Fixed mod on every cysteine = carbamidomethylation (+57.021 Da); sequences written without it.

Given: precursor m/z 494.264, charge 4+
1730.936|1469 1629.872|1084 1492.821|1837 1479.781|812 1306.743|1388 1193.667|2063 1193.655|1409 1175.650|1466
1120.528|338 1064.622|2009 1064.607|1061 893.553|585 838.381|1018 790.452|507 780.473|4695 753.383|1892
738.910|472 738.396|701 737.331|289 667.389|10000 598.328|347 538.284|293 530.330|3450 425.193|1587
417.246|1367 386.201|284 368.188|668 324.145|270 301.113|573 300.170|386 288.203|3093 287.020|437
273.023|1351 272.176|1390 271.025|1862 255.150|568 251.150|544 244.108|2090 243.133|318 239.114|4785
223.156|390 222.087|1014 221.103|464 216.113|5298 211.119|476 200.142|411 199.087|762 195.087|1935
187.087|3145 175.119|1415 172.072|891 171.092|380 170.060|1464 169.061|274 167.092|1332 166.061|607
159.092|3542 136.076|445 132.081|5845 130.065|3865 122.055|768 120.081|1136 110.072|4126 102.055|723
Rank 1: GWTHWLEGNILHLELR 0.98
Chemical formula: C92H136N26O23
Theoretical neutral mass: 1973.0272 Da
Share of listed intensity explained: 63%
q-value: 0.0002
Protein match: Retinol-binding protein 5 (rbp5, A0A8M1PFE1)
Location: 109-124
Taxon: Danio rerio
Fragment annotation:
1730.936|1469(y14) 1629.872|1084(y13) 1492.821|1837(y12) 1479.781|812(unassigned) 1306.743|1388(y11) 1193.667|2063(y10) 1193.655|1409(unassigned) 1175.650|1466(y10-H2O)
1120.528|338(unassigned) 1064.622|2009(y9) 1064.607|1061(unassigned) 893.553|585(y7) 838.381|1018(unassigned) 790.452|507(unassigned) 780.473|4695(y6) 753.383|1892(unassigned)
738.910|472(unassigned) 738.396|701(unassigned) 737.331|289(unassigned) 667.389|10000(y5) 598.328|347(unassigned) 538.284|293(unassigned) 530.330|3450(y4) 425.193|1587(internal-WTH)
417.246|1367(y3) 386.201|284(unassigned) 368.188|668(unassigned) 324.145|270(internal-HW) 301.113|573(internal-EGN) 300.170|386(internal-WL) 288.203|3093(y2) 287.020|437(unassigned)
273.023|1351(unassigned) 272.176|1390(internal-WL-CO) 271.025|1862(unassigned) 255.150|568(unassigned) 251.150|544(internal-LH) 244.108|2090(b2) 243.133|318(internal-LE) 239.114|4785(internal-TH)
223.156|390(internal-LH-CO) 222.087|1014(unassigned) 221.103|464(internal-TH-H2O) 216.113|5298(a2) 211.119|476(internal-TH-CO) 200.142|411(unassigned) 199.087|762(unassigned) 195.087|1935(unassigned)
187.087|3145(unassigned) 175.119|1415(y1) 172.072|891(internal-GN) 171.092|380(unassigned) 170.060|1464(unassigned) 169.061|274(unassigned) 167.092|1332(unassigned) 166.061|607(unassigned)
159.092|3542(immonium W) 136.076|445(unassigned) 132.081|5845(unassigned) 130.065|3865(unassigned) 122.055|768(unassigned) 120.081|1136(unassigned) 110.072|4126(immonium H) 102.055|723(immonium E)

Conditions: In terms of species, the sample is from Danio rerio. The sample: material: larval heads. The protease used was trypsin. Instrument of acquisition: Q Exactive. Multiply charged fragments may be listed at their singly charged m/z, since the data were charge-deconvoluted.